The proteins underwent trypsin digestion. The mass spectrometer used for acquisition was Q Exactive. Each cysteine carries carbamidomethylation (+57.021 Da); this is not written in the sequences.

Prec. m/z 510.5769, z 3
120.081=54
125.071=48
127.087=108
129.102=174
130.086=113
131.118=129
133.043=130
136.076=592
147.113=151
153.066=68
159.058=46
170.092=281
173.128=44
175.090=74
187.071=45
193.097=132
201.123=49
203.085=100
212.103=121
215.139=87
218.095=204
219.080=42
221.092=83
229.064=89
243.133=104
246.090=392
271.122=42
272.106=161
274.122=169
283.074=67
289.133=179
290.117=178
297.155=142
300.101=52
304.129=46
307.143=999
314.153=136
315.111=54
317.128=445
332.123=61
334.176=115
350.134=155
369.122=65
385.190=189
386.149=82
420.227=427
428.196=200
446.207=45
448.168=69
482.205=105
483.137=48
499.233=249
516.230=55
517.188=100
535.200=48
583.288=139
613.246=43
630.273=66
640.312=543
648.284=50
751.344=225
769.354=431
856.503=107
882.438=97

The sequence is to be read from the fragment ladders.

With a charge of 3+, the precursor at m/z 510.5769 amounts to 1528.709 Da as a neutral molecule.

From a start of water plus a proton (19.018), the y ions read from the C-terminal end:
y1 147.113: +128.095 = K
y2 307.143: +160.030 = C(+57.02)
y3 420.227: +113.084 = L/I
y4 583.288: +163.061 = Y
y5 640.312: +57.024 = G
y6 769.354: +129.042 = E
y7 882.438: +113.084 = L/I
MH+ - last y ion: 647.28 = an unread stretch

b ladder (N-terminus first), start = proton (1.007):
b2 246.090: +245.083 = possibly M + N (order not shown)
b3 317.128: +71.038 = A
b4 448.168: +131.040 = M
b5 535.200: +87.032 = S
b6 648.284: +113.084 = L/I

Together the steps give [gap 245.083]AMSLLEGYLCK, with each open stretch written as its mass. Each L may be isoleucine.

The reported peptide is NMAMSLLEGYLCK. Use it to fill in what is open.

Gap 245.083 -> NM (245.083)
The peptide's calculated mass is 1528.709 Da.

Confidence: firm, 99%
Fragment assignments:
147.113	y(1)
307.143	y(2)
420.227	y(3)
583.288	y(4)
640.312	y(5)
769.354	y(6)
882.438	y(7)
246.090	b(2)
317.128	b(3)
448.168	b(4)
535.200	b(5)
648.284	b(6)
129.102	y(1)-H2O
130.086	y(1)-NH3
290.117	y(2)-NH3
751.344	y(6)-H2O
229.064	b(2)-NH3
300.101	b(3)-NH3
517.188	b(5)-H2O
630.273	b(6)-H2O
218.095	a(2)
289.133	a(3)
173.128	internal SL-CO
175.090	internal MA-CO
187.071	internal EG
193.097	internal GY-CO
201.123	internal SL
203.085	internal MA
215.139	internal LE-CO
219.080	internal MS
221.092	internal GY
243.133	internal LE
274.122	internal LC
332.123	internal EGY-H2O
334.176	internal GYL
350.134	internal EGY
133.043	C(cam) immonium
136.076	Y immonium